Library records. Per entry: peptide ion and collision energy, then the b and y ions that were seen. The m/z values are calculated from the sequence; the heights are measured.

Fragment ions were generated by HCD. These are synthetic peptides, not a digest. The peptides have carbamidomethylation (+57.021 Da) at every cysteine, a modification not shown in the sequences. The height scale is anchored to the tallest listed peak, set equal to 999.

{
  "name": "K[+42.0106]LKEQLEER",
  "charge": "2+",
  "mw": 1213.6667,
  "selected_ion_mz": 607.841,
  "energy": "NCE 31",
  "moz": [175.119, 284.197, 304.162, 412.292, 433.204, 466.246, 522.788, 541.334, 546.288, 669.393, 674.347, 782.477, 803.389, 911.520, 931.484, 1040.562, 1044.568],
  "height": [200, 220, 360, 40, 90, 440, 130, 90, 160, 70, 320, 40, 709, 100, 999, 50, 300],
  "annotation": ["y1", "b2", "y2", "b3", "y3", "y7^2+", "y8^2+", "b4", "y4", "b5", "y5", "b6", "y6", "b7", "y7", "b8", "y8"]
}

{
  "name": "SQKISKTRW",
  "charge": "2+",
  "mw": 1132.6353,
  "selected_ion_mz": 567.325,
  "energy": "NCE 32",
  "moz": [205.097, 216.098, 344.193, 457.277, 459.780, 462.246, 465.280, 523.809, 544.309, 590.341, 677.373, 790.457, 918.552],
  "height": [30, 430, 90, 230, 370, 90, 80, 30, 50, 150, 999, 929, 619],
  "annotation": ["y1", "b2", "b3", "b4", "y7^2+", "y3", "b8^2+", "y8^2+", "b5", "y4", "y5", "y6", "y7"]
}

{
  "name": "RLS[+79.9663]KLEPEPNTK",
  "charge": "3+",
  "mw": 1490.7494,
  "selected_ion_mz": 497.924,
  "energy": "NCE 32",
  "moz": [147.113, 248.160, 270.192, 283.147, 339.689, 343.179, 362.203, 404.210, 452.736, 459.256, 517.258, 565.286, 588.299, 668.331, 685.352, 807.412, 814.394, 1033.508],
  "height": [100, 90, 200, 10, 10, 410, 30, 50, 10, 999, 30, 50, 80, 30, 799, 60, 70, 20],
  "annotation": ["y1", "y2", "b2", "b4^2+", "b5^2+", "y6^2+", "y3", "b6^2+", "b7^2+", "y4", "b8^2+", "b4", "y5", "y11^2+", "y6", "b6", "y7", "b8"]
}

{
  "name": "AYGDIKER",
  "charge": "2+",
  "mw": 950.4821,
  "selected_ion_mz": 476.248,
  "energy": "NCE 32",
  "moz": [175.119, 235.108, 273.174, 292.129, 304.162, 330.687, 359.198, 407.156, 432.257, 440.730, 545.341, 660.367, 717.389, 880.452],
  "height": [90, 100, 80, 20, 50, 40, 200, 30, 150, 320, 290, 110, 999, 90],
  "annotation": ["y1", "b2", "y4^2+", "b3", "y2", "y5^2+", "y6^2+", "b4", "y3", "y7^2+", "y4", "y5", "y6", "y7"]
}

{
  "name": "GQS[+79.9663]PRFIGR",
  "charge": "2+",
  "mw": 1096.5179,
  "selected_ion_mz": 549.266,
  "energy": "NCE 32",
  "moz": [175.119, 186.087, 232.140, 345.224, 373.227, 456.726, 606.240, 745.447, 866.392],
  "height": [80, 30, 50, 30, 999, 40, 20, 40, 10],
  "annotation": ["y1", "b2", "y2", "y3", "y6^2+", "y7^2+", "b5", "y6", "b7"]
}

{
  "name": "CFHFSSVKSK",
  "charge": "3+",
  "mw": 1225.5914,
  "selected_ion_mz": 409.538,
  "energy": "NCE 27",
  "moz": [147.113, 181.624, 223.086, 231.158, 234.145, 274.674, 296.620, 308.106, 318.190, 340.136, 362.240, 383.652, 391.724, 445.165, 460.253, 461.308, 497.234, 533.788, 540.750, 548.340, 592.234, 635.372, 679.266, 766.298, 782.441, 865.366],
  "height": [420, 60, 60, 90, 639, 140, 80, 100, 110, 160, 709, 30, 260, 999, 979, 300, 20, 320, 70, 529, 150, 609, 90, 140, 340, 70],
  "annotation": ["y1", "y3^2+", "b3^2+", "y4^2+", "y2", "y5^2+", "b4^2+", "b2", "y6^2+", "b5^2+", "y3", "b6^2+", "y7^2+", "b3", "y8^2+", "y4", "b8^2+", "y9^2+", "b9^2+", "y5", "b4", "y6", "b5", "b6", "y7", "b7"]
}

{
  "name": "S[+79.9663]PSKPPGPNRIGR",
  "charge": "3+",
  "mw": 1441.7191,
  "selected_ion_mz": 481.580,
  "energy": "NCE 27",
  "moz": [175.119, 265.058, 352.090, 385.225, 433.751, 480.185, 482.278, 546.325, 589.841, 606.300, 638.368],
  "height": [10, 30, 10, 10, 80, 10, 999, 340, 100, 200, 10],
  "annotation": ["y1", "b2", "b3", "y7^2+", "y8^2+", "b4", "y9^2+", "y10^2+", "y11^2+", "b11^2+", "y12^2+"]
}

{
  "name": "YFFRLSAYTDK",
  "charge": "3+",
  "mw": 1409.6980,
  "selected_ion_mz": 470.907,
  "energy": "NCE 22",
  "moz": [147.113, 311.139, 363.187, 407.716, 477.256, 526.251, 550.790, 597.288, 624.325, 684.320, 885.462],
  "height": [20, 80, 20, 10, 30, 40, 999, 30, 609, 20, 10],
  "annotation": ["y1", "b2", "y3", "b6^2+", "y8^2+", "y4", "y9^2+", "y5", "y10^2+", "y6", "b7"]
}